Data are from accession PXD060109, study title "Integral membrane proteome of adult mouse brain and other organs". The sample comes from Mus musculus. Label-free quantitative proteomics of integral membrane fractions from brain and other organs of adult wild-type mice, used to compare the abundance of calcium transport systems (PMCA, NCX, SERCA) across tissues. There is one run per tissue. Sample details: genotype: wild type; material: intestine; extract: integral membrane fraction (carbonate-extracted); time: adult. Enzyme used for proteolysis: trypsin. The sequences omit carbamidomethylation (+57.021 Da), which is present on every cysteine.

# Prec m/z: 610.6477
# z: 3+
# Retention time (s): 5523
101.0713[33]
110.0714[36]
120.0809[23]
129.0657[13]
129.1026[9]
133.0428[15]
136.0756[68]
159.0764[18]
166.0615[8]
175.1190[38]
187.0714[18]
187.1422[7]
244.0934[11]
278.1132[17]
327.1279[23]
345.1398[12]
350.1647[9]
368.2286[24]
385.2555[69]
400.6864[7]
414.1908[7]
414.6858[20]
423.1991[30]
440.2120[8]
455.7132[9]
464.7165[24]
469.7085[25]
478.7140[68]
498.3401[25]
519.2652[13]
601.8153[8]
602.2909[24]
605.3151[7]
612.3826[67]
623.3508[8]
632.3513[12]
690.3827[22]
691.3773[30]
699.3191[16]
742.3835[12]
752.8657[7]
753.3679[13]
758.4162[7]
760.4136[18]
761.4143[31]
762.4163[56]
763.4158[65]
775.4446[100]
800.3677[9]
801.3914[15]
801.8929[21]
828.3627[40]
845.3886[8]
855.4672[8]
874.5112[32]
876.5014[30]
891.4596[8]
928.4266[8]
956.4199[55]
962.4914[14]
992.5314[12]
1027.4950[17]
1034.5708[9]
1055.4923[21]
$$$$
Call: [Formyl]-HTRFEEQVYNIPIR
Probability correct: 75%
Other candidates: HT[Formyl]RFEEQVYNIPIR, probability 10%
These differ only in where the modification sits.
From protein: Cadherin-17 (Cdh17, Q9R100); Organism: Mus musculus
Fragment assignments (first sequence):
mz,ion
101.0713,imm(Q)
110.0714,imm(H)
120.0809,imm(F)
136.0756,imm(Y)
166.0615,b1
175.1190,y1
278.1132,internal-YN
350.1647,b5++
368.2286,y3-NH3
385.2555,y3
414.6858,b6++
469.7085,b7-H2O++
478.7140,b7++
498.3401,y4
612.3826,y5
699.3191,b5
758.4162,y6-NH3
775.4446,y6
800.3677,a6
828.3627,b6
874.5112,y7
928.4266,a7
956.4199,b7
1027.4950,a8
1055.4923,b8